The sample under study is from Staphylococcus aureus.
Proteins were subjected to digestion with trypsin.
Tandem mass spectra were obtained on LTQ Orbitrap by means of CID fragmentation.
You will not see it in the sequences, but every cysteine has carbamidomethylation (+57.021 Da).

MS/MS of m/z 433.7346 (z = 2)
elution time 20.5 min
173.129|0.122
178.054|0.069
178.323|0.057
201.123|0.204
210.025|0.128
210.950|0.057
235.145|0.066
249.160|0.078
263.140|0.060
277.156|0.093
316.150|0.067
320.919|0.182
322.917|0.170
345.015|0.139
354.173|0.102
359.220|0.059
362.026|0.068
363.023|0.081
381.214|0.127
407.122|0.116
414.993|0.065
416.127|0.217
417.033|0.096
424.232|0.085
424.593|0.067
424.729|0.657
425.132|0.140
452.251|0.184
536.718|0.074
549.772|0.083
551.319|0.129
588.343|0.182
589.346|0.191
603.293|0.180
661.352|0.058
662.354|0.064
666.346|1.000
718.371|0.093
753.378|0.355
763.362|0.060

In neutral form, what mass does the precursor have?
Neutral mass: 865.455 Da; formula: (m/z − 1.00728) × 2.

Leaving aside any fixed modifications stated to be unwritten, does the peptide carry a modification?
None.

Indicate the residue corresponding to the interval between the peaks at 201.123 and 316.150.
The difference is 115.027, which corresponds to aspartate (D), residue mass 115.027.

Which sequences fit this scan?
LSDVASFK (confident, 99%)

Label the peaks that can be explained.
a2 = 173.129, b2 = 201.123, y2-17 = 277.156, b3 = 316.150, y3 = 381.214, parent-18^2 = 424.729, y4 = 452.251, y5 = 551.319, y6 = 666.346, y7 = 753.378

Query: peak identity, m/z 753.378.
Peak m/z 753.378 -> y7: the last 7 residues (SDVASFK), charge 1+.